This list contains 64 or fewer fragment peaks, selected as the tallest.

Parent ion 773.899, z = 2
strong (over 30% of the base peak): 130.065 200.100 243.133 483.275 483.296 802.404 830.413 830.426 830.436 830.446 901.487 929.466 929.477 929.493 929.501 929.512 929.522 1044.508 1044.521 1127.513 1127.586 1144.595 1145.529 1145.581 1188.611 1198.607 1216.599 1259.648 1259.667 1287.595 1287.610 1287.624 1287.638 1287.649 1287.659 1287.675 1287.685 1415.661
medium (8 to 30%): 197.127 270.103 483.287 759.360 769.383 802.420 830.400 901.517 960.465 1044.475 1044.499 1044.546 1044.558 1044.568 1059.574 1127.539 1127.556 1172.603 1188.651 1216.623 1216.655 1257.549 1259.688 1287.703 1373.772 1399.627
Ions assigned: 759.360: b6, 830.413: b7, 929.477: b8, 1044.508: b9, 1145.581: b10, 1216.599: b11, 1287.638: b12, 1415.661: b13, 243.133: y2-NH3, 1144.595: y11-H2O, 1145.529: y11-NH3, 1127.556: b10-H2O, 1198.607: b11-H2O, 802.420: a7, 901.487: a8, 1188.611: a11, 1259.648: a12
Best hit: DLRSWTAVDTAAQI
Reliability: very strong
PTMs: none
Molecular formula: C67H107N19O23
Backbone bonds with an ion: 8 of 13
Residues whose order the peaks leave open: D1-T6

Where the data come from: organism=Homo sapiens. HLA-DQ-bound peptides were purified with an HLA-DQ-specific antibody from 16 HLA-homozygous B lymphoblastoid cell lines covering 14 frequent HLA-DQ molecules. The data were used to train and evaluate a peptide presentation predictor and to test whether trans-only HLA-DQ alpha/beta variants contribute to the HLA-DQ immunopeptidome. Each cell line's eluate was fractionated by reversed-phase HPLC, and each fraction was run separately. The analysis was done without digesting the sample with a protease. Measurements were performed with TripleTOF 5600 as the instrument.